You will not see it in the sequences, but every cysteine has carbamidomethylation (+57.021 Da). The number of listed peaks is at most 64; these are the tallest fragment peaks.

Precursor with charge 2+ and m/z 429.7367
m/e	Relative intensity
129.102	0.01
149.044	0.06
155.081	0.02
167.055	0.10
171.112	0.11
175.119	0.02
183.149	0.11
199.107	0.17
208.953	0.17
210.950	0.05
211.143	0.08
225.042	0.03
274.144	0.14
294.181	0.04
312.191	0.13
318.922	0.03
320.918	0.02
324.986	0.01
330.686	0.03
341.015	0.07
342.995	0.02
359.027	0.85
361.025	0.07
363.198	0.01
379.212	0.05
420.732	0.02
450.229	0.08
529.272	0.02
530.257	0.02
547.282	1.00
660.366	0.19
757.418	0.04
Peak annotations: a2 171.112, y1 175.119, internal PL-CO 183.149, b2 199.107, internal PL 211.143, y5^2 274.144, b3-H2O 294.181, b3 312.191, y6^2 330.686, y3 363.198, y7^2 379.212, prec-H2O^2 420.732, y4 450.229, y5-H2O 529.272, y5-NH3 530.257, y5 547.282, y6 660.366, y7 757.418
Peptide call: TPLPSTSR
Estimated probability: 0.99
Calculated monoisotopic mass: 857.4607 Da; Precursor mass error: -2.1 ppm; Bond coverage: 6 of 7; Order not fixed by the main ion series: T6-S7

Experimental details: Sample species: Homo sapiens. Fragmentation | HCD.